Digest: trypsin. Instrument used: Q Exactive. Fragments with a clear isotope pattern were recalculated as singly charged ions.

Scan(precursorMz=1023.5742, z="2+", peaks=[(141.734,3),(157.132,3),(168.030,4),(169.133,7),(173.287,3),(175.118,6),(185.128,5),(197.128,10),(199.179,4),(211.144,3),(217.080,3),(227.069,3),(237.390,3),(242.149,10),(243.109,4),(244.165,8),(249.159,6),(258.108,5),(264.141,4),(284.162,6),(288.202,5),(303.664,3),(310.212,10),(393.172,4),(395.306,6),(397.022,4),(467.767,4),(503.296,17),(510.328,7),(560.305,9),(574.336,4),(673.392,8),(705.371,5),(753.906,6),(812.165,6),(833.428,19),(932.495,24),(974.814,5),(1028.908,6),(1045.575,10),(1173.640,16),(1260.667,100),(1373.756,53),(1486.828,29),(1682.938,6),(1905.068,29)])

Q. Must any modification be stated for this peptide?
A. No, nothing to report.

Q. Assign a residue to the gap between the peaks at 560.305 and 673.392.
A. For a gap of 113.087, the match is leucine or isoleucine (L/I), with residue mass 113.084.

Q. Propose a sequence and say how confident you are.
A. LYSPVLISQLVQMASQLR
Conf.: 0.99

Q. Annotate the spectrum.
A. y11 = 1260.667 | y12 = 1373.756 | y13 = 1486.828 | y8 = 932.495 | y7 = 833.428 | y4 = 503.296 | y10 = 1173.640 | int(PV) = 197.128 | int(QL) = 242.149 | y9 = 1045.575 | int(PVL) = 310.212 | b5 = 560.305 | b6 = 673.392 | int(PV-CO) = 169.133 | int(PVLIS) = 510.328 | y15 = 1682.938 | a2 = 249.159 | int(SPV) = 284.162 | y1 = 175.118 | y2 = 288.202 | y6 = 705.371 | y5 = 574.336

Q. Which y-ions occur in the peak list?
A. y1, y2, y4, y5, y6, y7, y8, y9, y10, y11, y12, y13 and y15.

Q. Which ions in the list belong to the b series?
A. b5 and b6.

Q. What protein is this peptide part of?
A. Protein transport protein Sec16A (SEC16A, O15027), residues 1839 to 1856.